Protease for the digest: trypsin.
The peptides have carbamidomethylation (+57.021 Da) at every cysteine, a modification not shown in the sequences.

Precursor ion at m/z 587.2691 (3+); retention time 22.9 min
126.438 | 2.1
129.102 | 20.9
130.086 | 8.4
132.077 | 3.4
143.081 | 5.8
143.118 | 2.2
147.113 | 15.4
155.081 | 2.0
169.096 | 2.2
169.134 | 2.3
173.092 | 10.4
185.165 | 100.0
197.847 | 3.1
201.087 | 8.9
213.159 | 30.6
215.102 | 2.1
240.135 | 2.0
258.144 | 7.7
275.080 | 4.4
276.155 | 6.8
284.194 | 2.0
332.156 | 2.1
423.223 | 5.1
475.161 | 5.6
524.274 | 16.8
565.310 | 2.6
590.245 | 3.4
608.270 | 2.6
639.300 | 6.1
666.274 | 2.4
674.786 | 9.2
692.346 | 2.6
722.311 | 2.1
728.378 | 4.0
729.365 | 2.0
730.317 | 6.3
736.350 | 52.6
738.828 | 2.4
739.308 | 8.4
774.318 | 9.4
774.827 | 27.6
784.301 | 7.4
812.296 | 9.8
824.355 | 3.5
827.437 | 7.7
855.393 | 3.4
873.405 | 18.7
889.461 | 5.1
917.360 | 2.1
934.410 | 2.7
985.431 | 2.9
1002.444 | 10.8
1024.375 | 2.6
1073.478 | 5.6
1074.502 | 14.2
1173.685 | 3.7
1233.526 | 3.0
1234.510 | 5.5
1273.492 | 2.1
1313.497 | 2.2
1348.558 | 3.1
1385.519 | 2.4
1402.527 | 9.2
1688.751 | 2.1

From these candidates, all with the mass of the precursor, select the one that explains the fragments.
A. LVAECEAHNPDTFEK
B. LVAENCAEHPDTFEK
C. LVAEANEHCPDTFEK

LVAENCAEHPDTFEK, candidate B.

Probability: 0.99
Fragment annotation: y1-H2O = 129.102; y1-NH3 = 130.086; y1 = 147.113; int AE-CO = 173.092; a2 = 185.165; int AE = 201.087; b2 = 213.159; y2-H2O = 258.144; int NC = 275.080; y2 = 276.155; b3 = 284.194; y3 = 423.223; int AENC = 475.161; y4 = 524.274; int PDTFE = 590.245; y10-H2O²⁺ = 608.270; y5 = 639.300; y6 = 736.350; y13²⁺ = 774.318; y7-H2O = 855.393; y7 = 873.405; y8-NH3 = 985.431; y8 = 1002.444; y9 = 1073.478; y10 = 1233.526